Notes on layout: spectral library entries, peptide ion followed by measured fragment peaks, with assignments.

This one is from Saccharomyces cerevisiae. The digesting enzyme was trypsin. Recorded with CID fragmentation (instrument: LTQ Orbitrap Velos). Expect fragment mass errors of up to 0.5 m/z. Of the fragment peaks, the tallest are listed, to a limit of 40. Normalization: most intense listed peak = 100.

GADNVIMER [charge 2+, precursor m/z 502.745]
201.04 5
229.13 4
281.00 8
304.10 10 "y2"
341.03 4 "b4-NH3"
376.97 9
402.87 4
404.94 4
412.20 8
414.84 6
429.42 7
435.18 46 "y3"
436.21 9 "y3 isotope"
438.56 7
439.29 5
440.15 37 "b5-NH3"
441.15 8 "b5-NH3 isotope"
442.24 5
445.51 6
457.15 40 "b5"
458.24 9 "b5 isotope"
475.37 5
535.17 4
548.27 100 "y4"
549.27 22 "y4 isotope"
550.43 7
553.24 17 "b6-NH3"
570.19 13 "b6"
587.48 5
592.22 4
601.36 9
647.36 9 "y5"
652.86 5
661.37 5
684.35 5 "b7-NH3"
701.20 6 "b7"
761.40 7 "y6"
776.36 10
830.39 4 "b8"
876.38 7 "y7"
ID confidence: 99%